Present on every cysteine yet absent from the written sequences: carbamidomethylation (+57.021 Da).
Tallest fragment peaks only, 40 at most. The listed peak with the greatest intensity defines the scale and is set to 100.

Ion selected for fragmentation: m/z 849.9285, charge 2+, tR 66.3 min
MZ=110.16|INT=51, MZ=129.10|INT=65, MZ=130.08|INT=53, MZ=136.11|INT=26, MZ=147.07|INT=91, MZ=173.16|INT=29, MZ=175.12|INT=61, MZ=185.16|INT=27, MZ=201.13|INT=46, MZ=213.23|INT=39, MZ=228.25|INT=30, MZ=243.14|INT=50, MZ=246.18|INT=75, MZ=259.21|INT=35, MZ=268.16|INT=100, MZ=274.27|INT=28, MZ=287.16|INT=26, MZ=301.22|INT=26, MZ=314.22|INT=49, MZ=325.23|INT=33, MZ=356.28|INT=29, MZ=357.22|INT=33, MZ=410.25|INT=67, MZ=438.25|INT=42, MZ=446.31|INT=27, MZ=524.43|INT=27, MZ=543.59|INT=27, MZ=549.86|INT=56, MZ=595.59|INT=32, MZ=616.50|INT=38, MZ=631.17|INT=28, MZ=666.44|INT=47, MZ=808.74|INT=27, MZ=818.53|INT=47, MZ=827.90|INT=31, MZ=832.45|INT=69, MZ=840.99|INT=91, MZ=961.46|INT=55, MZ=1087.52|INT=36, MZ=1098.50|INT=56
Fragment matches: 175.12 y1+ +R, 246.18 y2+ +A, 446.31 y4+ +TV, 616.50 y6+ +GL, 832.45 y8+ +TD, 961.46 y9+ +E, 1098.50 y10+ +H, 549.86 y10++, 631.17 y11++ +Y, 268.16 b3+ +[Gln->pyro-Glu]-QVG, 325.23 b4+ +G, 438.25 b5+ +I, 228.25 y2-H2O+, 410.25 a5+, 840.99 prec-H2O++, 110.16 imm(H), 136.11 imm(Y)
Call: [Gln->pyro-Glu]-QVGGIYHETDGLTVAR
Certainty: 0.99
Also possible: none found
Elemental formula: C74H115N21O25
Calculated mass: 1697.8373 Da
Precursor mass error: +3.0 ppm
Matched intensity: 50%
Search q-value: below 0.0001
Protein: Putative virion structural protein 7 (SPN3US_0064, G5DEF7)
Location: 144-159

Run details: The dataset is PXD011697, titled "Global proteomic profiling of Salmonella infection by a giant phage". The sample material stems from Salmonella phage SPN3US. Experimental condition: material: cells; medium: M9CA medium with glucose. Peptides were produced with trypsin as the protease. Instrument: Orbitrap Fusion Lumos. Fragment m/z values are accurate only to about 0.5.